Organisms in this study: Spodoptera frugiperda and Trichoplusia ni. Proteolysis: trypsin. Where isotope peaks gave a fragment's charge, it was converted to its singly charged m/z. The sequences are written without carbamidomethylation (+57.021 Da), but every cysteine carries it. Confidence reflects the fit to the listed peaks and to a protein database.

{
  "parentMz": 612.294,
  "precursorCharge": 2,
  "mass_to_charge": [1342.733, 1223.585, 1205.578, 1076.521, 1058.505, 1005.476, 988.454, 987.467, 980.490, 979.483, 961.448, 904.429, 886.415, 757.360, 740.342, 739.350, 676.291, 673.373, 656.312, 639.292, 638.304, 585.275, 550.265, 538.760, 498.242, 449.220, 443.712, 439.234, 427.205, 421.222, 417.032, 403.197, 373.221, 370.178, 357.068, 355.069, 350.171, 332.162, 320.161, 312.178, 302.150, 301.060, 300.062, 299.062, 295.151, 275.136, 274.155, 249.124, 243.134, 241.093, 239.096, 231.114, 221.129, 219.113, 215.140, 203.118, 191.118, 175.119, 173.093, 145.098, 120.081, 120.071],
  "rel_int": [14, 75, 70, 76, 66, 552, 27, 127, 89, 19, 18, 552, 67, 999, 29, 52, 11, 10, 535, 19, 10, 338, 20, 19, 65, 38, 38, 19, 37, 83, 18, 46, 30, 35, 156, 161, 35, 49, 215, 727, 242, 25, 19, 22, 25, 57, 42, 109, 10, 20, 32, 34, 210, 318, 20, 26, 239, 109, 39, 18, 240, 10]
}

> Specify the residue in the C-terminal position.
Arginine (R)

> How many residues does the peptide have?
It contains 11 residues.

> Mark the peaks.
y1 175.119
y2 312.178
y3 427.205
y4 498.242
y5 585.275
y6 656.312
y7 757.360
y8 904.429
y9 1005.476
y10 1076.521
y10++ 538.760
b2 219.113
b3 320.161
y2-NH3 295.151
y6-H2O 638.304
y6-NH3 639.292
y7-H2O 739.350
y7-H2O++ 370.178
y8-H2O 886.415
y8-H2O++ 443.712
y9-H2O 987.467
y9-NH3 988.454
y10-H2O 1058.505
b3-H2O 302.150
b4-H2O 449.220
b5-H2O 550.265
a2 191.118
p 1223.585
internal AT-CO 145.098
internal AT 173.093
internal TF-CO 221.129
internal TF-H2O 231.114
internal TF 249.124
internal TFT-H2O 332.162
internal TFT 350.171
immonium F 120.081

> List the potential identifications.
FATFTASADHR 99%

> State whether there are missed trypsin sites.
The peptide contains none.

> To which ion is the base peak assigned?
Identity of m/z 757.360: y7 - the last 7 residues (TASADHR), charge 1+.

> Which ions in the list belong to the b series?
b2 and b3.